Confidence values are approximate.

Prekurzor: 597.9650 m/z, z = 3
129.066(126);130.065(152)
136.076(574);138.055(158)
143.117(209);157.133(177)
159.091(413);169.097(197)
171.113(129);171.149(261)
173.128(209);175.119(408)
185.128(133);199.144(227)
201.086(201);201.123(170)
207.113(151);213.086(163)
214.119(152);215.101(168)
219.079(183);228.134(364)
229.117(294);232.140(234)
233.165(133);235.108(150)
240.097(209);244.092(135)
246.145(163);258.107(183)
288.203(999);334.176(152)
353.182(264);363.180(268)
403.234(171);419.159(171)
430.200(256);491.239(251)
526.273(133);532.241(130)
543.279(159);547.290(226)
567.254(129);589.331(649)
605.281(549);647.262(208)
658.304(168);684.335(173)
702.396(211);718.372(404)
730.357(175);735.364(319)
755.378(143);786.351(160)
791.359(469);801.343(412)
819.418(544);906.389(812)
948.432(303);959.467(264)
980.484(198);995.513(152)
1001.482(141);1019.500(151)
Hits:
#1 EQIMTVAAETESVDIR 99%
Modifications: none
Theoretical neutral mass: 1790.8720 Da
Mass error: +0.6 ppm
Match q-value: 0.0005
Order taken from the database: E1-Q2, I3-A7, A8-E9, S12-V13
Fragment matches: 175.119 -> y1 | 288.203 -> y2 | 403.234 -> y3 | 589.331 -> y5 | 718.372 -> y6 | 819.418 -> y7 | 1019.500 -> y9 | 258.107 -> b2 | 1001.482 -> y9-H2O | 240.097 -> b2-H2O | 353.182 -> b3-H2O | 684.335 -> b6-H2O | 755.378 -> b7-H2O
Probable second peptide in the scan: VNDTLDQVDWNQMGR [z=3] - 214.119 -> b2 | 232.140 -> y2 | 363.180 -> y3 | 491.239 -> y4 | 543.279 -> b5 | 605.281 -> y5 | 658.304 -> b6 | 791.359 -> y6 | 906.389 -> y7

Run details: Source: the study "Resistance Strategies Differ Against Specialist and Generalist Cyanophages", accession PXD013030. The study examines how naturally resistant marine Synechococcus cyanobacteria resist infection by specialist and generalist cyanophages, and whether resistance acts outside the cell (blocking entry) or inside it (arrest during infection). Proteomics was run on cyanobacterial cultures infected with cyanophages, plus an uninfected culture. Conditions of this sample: organism: Synechococcus; treatment: uninfected. Peptides were produced with trypsin as the protease. Mass spectrometer Q Exactive, fragmentation HCD.